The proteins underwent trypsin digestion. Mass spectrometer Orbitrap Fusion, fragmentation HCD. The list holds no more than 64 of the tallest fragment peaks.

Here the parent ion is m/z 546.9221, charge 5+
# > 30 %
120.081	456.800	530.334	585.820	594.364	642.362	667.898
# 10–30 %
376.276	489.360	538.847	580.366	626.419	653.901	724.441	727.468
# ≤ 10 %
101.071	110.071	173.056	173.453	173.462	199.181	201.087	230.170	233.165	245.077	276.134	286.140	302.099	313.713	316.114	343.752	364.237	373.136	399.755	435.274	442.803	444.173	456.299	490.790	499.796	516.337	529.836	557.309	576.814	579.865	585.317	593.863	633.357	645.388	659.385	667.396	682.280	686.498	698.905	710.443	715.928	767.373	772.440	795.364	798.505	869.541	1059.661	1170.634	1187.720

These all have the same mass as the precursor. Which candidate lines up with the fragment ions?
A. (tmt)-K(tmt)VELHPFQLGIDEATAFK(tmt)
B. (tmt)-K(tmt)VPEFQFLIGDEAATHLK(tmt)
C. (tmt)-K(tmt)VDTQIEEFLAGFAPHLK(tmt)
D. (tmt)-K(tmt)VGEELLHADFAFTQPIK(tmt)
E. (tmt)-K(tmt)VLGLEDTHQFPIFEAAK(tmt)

(tmt)-K(tmt)VPEFQFLIGDEAATHLK(tmt) (B).

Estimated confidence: secure, 99%
Assignments: {"immonium Q": 101.071, "immonium H": 110.071, "immonium F": 120.081, "int(GD)": 173.056, "int(EA)": 201.087, "intact tag": 230.170, "int(DE)": 245.077, "int(FQ)": 276.134, "int(IGD)": 286.140, "int(GDE)": 302.099, "y3++": 313.713, "int(DEA)": 316.114, "b2++": 343.752, "y4++": 364.237, "int(GDEA)": 373.136, "y1": 376.276, "y5++": 399.755, "y6++": 435.274, "b4++": 456.800, "y2": 489.360, "y7-H2O++": 490.790, "y7++": 499.796, "b5++": 530.334, "y8++": 557.309, "y9-H2O++": 576.814, "y9++": 585.820, "b6++": 594.364, "y3": 626.419, "y10-H2O++": 633.357, "y10++": 642.362, "b7-NH3++": 659.385, "b7++": 667.898, "b2": 686.498, "y11++": 698.905, "y4-NH3": 710.443, "b8-NH3++": 715.928, "b8++": 724.441, "y4": 727.468, "y12++": 772.440, "y5": 798.505, "y6": 869.541, "b5": 1059.661, "y9": 1170.634, "b6": 1187.720}